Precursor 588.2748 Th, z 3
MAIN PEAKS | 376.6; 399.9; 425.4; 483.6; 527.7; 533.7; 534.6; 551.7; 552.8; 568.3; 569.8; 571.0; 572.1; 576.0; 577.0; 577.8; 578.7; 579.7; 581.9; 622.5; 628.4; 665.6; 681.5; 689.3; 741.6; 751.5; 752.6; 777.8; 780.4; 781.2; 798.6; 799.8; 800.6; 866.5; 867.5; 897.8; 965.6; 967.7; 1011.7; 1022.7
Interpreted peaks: 628.4 is y6 | 741.6 is y7 | 798.6 is y8 | 897.8 is y9 | 1011.7 is y10 | 681.5 is b6 | 752.6 is b7 | 866.5 is b8 | 965.6 is b9 | 483.6 is b9++ | 1022.7 is b10 | 568.3 is b11++ | 399.9 is y8++ or y12+++ | 867.5 is b8 M+1
Top candidate: HADENNANVGIEGHTGK
ID confidence: confident
Alternatives: nothing close
Formula: C71H111N25O28
Monoisotopic mass: 1761.8030 Da
Precursor error: -0.3 ppm
Bonds covered: 6 of 16
Protein match: T-complex protein 1 subunit gamma (SELMODRAFT_181868, D8SQL1)
Residues: 470-486
Neutral mass: 1761.803 Da
Residues the ladder does not order: H1-N6, E12-K17

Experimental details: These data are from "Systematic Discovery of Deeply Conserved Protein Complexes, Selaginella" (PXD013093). The sample originates from Selaginella moellendorffii. The sample: run type: fraction series; material: green tissue; extract: native protein extract, size exclusion chromatography; fraction: SEC fraction 04. The proteins were cleaved with trypsin. MS used: Orbitrap Fusion Lumos. MS2 resolution: low (0.5 m/z tolerance).